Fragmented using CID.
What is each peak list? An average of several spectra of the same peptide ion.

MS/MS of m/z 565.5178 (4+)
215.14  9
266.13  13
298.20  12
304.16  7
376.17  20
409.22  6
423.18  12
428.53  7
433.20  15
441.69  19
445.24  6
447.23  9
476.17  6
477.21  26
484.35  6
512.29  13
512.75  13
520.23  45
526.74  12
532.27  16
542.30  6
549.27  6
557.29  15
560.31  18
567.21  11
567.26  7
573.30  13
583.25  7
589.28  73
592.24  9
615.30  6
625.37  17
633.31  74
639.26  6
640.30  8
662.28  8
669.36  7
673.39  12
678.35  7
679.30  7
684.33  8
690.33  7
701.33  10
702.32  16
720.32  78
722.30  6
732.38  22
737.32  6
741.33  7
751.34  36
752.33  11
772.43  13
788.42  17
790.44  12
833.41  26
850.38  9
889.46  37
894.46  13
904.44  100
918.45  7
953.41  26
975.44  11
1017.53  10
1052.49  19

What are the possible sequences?
RHNLDDMAVMTGGEVISEER
Reliability: firm
Alternatives: -

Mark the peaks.
633.31 (y5), 520.23 (y4), 751.34 (b6), 477.21 (b8++), 953.41 (b8), 732.38 (y6), 376.17 (b6++), 441.69 (b7++), 1052.49 (b9), 433.20 (y3), 526.74 (b9++), 975.44 (y9), 662.28 (b12-H2O++), 918.45 (y8), 583.25 (b10-H2O++), 304.16 (y2), 615.30 (y5-H2O)

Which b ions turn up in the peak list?
b6, b7, b8 and b9.